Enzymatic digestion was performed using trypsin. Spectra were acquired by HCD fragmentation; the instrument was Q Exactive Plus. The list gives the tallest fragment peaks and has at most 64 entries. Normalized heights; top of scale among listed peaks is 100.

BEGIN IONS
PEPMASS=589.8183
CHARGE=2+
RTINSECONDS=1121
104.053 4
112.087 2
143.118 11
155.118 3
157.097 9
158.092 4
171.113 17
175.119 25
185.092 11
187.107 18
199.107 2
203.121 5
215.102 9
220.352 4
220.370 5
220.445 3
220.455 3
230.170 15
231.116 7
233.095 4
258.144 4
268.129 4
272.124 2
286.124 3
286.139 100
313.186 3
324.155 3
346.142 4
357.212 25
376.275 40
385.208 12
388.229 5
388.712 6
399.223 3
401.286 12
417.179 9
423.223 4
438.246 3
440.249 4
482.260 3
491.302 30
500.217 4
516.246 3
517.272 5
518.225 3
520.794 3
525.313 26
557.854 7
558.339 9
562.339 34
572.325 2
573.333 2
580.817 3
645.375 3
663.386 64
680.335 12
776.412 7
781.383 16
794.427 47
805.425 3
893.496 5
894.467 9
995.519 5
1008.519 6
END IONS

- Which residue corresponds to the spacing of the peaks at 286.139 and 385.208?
  Gap of 99.069 observed, consistent with residue mass 99.068 for valine (V).

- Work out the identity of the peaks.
    104.053 Imm-M
  143.118 a2
  171.113 b2
  187.107 int. DV-CO
  203.121 int. VM-CO
  215.102 int. DV
  230.170 whole tag
  231.116 int. VM
  233.095 int. MT
  258.144 a3
  268.129 b3-H2O
  286.139 b3
  346.142 int. DVM
  357.212 a4
  376.275 y1
  385.208 b4
  388.712 y5-H2O 2+
  417.179 int. ADVM
  438.246 y6-H2O 2+
  491.302 y2
  516.246 b5
  562.339 y3
  580.817 precursor-H2O 2+
  645.375 y4-H2O
  663.386 y4
  776.412 y5-H2O
  794.427 y5
  893.496 y6
  1008.519 y7

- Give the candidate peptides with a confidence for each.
  VADVMTADK[TMT6plex] (confident, 99%)